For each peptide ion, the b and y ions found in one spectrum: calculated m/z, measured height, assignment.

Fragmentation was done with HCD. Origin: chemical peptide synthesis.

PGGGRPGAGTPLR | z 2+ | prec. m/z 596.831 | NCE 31
(175.119 100%) y1
(768.436 100%) y8
(425.226 75%) b5
(1018.543 50%) b12

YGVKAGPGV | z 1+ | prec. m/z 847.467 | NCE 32
(519.293 100%) b5
(576.314 61%) b6
(528.314 45%) y6
(221.092 34%) b2
(448.255 33%) b4
(272.160 31%) y3
(320.160 24%) b3
(329.182 18%) y4
(730.388 12%) b8
(400.219 11%) y5
(175.108 8%) y2

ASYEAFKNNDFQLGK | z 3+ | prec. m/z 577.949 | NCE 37
(204.134 100%) y2
(935.458 80%) y8
(317.218 74%) y3
(592.345 39%) y5
(159.076 33%) b2
(1063.553 33%) y9
(532.280 31%) y9^2
(147.113 28%) y1
(641.333 26%) y11^2
(821.415 26%) y7
(605.814 18%) y10^2
(707.372 17%) y6
(445.277 16%) y4
(705.854 10%) y12^2
(451.182 9%) b4
(1210.621 9%) y10
(787.386 6%) y13^2
(322.140 3%) b3
(1281.659 3%) y11

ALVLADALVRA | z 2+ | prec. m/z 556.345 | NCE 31
(715.410 100%) y7
(828.494 89%) y8
(185.128 79%) b2
(284.197 65%) b3
(644.373 54%) y6
(927.562 36%) y9
(529.346 28%) y5
(458.309 11%) y4
(345.224 9%) y3
(397.281 9%) b4
(246.156 8%) y2
(468.318 4%) b5
(464.285 3%) y9^2
(414.751 2%) y8^2
(583.345 2%) b6
(654.382 2%) b7

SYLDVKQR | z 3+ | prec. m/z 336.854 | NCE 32
(645.368 100%) y5
(431.272 75%) y3
(530.341 63%) y4
(303.178 46%) y2
(265.674 41%) y4^2
(175.119 29%) y1
(379.730 16%) y6^2
(216.140 15%) y3^2
(323.188 15%) y5^2
(758.452 12%) y6
(251.103 11%) b2

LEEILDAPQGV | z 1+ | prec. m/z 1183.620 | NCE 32
(400.219 100%) y4
(372.177 35%) b3
(471.256 24%) y5
(243.134 16%) b2
(485.261 16%) b4
(303.166 8%) y3
(713.372 5%) b6
(784.409 4%) b7
(598.345 2%) b5
(699.367 2%) y7